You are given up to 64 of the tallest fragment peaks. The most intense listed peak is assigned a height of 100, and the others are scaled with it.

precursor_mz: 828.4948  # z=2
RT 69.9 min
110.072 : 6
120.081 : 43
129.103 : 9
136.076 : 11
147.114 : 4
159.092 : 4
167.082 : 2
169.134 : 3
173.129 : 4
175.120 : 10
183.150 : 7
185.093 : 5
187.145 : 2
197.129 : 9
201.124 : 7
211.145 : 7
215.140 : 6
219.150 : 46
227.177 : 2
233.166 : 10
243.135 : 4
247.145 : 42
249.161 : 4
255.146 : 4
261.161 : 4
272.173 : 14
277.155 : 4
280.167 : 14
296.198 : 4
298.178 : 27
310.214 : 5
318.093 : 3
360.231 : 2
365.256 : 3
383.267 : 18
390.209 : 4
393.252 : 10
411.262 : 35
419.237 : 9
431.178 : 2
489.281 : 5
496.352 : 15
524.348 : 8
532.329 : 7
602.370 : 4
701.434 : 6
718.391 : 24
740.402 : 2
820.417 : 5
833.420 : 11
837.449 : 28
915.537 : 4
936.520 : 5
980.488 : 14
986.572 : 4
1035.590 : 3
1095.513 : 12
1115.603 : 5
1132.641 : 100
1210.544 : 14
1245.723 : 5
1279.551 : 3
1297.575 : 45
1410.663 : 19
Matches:
- LPSLIPVVPPPELER (confidence 90%)
Modifications: none | Chemical formula: C78H130N18O21 | Monoisotopic mass: 1654.9658 Da | Error: +5.6 ppm | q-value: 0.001 | Measured neutral mass: 1654.975 Da | Residues the ladder does not order: L1-P2, P10-E14
Identified fragments:
1132.64,y10
411.26,b4
837.45,y7
298.18,b3
383.27,a4
496.35,a5
280.17,b3-H2O
393.25,b4-H2O
175.12,y1
524.35,b5
211.15,b2
183.15,a2
936.52,y8
820.42,y7-NH3
310.21,int IPV
1245.72,y11
296.20,int PVV
1035.59,y9
740.40,y6
Further peaks fit a co-eluting peptide: VFISDDFDGELFPR/2 at m/z 828.90, with b2 247.15, y2 272.17, b3 360.23, y4 532.33, y6 718.39, y7 833.42, y8 980.49, y9 1095.51, y10 1210.54, y11 1297.58, y12 1410.66

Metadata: Proteolytic enzyme: trypsin. How were the ions fragmented? By HCD.